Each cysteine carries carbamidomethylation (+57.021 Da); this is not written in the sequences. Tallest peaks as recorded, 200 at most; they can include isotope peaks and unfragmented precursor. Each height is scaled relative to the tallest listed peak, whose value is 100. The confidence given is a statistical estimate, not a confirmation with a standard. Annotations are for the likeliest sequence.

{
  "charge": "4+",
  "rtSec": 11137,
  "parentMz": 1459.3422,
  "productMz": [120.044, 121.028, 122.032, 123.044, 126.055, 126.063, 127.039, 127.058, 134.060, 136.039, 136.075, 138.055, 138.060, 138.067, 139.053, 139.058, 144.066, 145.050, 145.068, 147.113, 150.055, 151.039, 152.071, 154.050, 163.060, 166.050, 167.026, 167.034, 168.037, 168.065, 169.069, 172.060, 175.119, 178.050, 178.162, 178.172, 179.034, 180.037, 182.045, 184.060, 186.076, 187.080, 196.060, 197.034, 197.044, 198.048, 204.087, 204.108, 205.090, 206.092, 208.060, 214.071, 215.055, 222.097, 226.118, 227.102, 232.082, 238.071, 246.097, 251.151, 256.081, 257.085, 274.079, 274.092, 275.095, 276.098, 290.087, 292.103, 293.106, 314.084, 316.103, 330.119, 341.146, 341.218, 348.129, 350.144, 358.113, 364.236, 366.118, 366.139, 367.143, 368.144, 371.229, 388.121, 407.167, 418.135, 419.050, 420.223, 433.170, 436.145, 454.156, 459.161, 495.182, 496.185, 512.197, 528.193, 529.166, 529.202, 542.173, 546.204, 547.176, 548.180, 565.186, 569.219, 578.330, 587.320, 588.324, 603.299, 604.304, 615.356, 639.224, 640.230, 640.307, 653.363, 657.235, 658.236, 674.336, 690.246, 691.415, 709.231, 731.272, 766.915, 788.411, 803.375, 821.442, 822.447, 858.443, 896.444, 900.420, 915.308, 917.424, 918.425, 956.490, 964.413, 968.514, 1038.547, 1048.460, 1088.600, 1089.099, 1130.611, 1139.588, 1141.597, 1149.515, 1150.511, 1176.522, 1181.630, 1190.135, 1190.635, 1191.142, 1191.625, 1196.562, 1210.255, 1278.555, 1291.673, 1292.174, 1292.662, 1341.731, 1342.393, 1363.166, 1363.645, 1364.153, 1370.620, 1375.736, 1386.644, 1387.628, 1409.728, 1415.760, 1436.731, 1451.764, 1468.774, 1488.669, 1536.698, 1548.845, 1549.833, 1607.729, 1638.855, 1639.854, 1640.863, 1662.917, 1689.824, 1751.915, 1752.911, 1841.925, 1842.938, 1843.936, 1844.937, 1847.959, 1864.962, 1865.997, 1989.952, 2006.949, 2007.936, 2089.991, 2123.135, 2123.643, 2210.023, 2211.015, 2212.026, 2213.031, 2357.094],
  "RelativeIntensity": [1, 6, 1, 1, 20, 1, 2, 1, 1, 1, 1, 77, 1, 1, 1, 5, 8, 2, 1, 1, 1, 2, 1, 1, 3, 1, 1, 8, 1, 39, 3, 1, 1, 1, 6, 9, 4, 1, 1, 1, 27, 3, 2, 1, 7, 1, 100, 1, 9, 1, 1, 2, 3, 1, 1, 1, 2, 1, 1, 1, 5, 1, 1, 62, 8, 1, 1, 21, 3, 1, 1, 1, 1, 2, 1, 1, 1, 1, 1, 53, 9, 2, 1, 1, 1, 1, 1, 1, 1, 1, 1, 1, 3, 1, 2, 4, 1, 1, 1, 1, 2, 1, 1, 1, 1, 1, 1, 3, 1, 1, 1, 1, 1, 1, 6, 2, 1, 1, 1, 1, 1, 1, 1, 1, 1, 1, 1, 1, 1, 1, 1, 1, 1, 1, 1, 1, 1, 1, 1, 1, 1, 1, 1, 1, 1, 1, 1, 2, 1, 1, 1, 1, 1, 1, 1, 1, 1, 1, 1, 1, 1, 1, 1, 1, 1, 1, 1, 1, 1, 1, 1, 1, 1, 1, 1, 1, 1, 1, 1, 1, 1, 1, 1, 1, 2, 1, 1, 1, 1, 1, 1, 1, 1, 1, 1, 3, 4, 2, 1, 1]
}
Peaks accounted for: none
Assignment: unidentified

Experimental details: Experimental condition: organism: Mus musculus; material: brain; treatment: untreated; extract: C18 desalting, MAX then HILIC glycopeptide enrichment. Peptides were produced with trypsin as the protease. Instrument and fragmentation method: Orbitrap Fusion Lumos, HCD.